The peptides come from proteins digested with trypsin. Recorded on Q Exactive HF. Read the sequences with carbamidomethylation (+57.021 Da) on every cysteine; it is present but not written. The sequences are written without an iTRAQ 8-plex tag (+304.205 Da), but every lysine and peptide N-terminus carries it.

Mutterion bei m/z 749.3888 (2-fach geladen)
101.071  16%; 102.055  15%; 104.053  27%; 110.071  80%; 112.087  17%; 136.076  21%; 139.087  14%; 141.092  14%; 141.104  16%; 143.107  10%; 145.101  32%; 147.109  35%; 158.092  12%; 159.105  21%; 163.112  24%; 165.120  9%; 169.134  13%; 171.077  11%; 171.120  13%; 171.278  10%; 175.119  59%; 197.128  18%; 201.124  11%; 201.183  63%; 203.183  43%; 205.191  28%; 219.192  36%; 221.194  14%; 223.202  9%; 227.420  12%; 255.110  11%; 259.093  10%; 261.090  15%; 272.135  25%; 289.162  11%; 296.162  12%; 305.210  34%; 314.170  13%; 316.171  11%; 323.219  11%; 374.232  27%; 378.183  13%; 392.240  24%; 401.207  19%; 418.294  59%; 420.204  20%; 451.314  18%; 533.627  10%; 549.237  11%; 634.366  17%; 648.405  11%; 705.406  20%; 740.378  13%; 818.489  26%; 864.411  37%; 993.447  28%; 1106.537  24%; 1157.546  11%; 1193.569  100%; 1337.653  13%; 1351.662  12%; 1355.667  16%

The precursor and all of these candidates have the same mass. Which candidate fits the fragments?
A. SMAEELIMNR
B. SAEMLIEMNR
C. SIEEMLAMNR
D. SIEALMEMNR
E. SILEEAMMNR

D fits best. Counting the matched b and y ions gives 5 for A, 6 for B, 8 for C, 11 for D and 6 for E.

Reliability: secure, 99%
Fragment matches:
175.119 → y1
864.411 → y7
305.210 → whole tag
993.447 → y8
104.053 → immonium M
818.489 → b5
272.135 → y2-NH3
1106.537 → y9
392.240 → b1
420.204 → y3
705.406 → b4
112.087 → immonium R-NH3
634.366 → b3
102.055 → immonium E
740.378 → prec-H2O 2+
314.170 → int IEA
158.092 → y1-NH3
296.162 → int IEA-H2O
289.162 → y2
549.237 → y4